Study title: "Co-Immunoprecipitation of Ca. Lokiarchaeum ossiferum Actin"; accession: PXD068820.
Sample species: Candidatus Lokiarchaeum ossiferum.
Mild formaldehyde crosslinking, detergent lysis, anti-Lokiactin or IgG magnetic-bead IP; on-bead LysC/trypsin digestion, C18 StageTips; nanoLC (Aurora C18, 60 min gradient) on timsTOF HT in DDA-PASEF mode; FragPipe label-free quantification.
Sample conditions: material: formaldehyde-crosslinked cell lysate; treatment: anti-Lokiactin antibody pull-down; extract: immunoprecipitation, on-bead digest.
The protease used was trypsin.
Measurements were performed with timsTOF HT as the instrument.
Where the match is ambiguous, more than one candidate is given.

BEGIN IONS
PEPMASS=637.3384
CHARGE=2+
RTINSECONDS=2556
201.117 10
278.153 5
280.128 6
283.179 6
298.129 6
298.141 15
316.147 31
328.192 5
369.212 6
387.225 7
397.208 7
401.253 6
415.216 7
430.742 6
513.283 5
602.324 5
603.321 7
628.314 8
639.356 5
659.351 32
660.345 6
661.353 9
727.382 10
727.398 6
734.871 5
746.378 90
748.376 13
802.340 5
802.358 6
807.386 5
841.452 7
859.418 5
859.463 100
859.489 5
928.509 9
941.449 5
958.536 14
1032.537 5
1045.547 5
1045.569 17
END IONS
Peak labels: 602.324 y5 | 659.351 y6 | 746.378 y7 | 859.463 y8 | 958.536 y9 | 1045.569 y10 | 316.147 b3 | 415.216 b4 | 841.452 y8-H2O | 298.141 b3-H2O | 397.208 b4-H2O | 387.225 a4
Sequences that fit:
  DLSVLSGGELQR: near certain
Modifications: none; Elemental formula: C53H92N16O20; Calculated monoisotopic mass: 1272.6674 Da; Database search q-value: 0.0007; Protein match: Vitamin B12 import ATP-binding protein BtuD (NEF87_002720, A0ABY6HSE9); Residues: 212-223; Protein's organism: Candidatus Lokiarchaeum; Precursor neutral mass: 1272.662 Da; Residues whose order the peaks leave open: D1-L2, G8-R12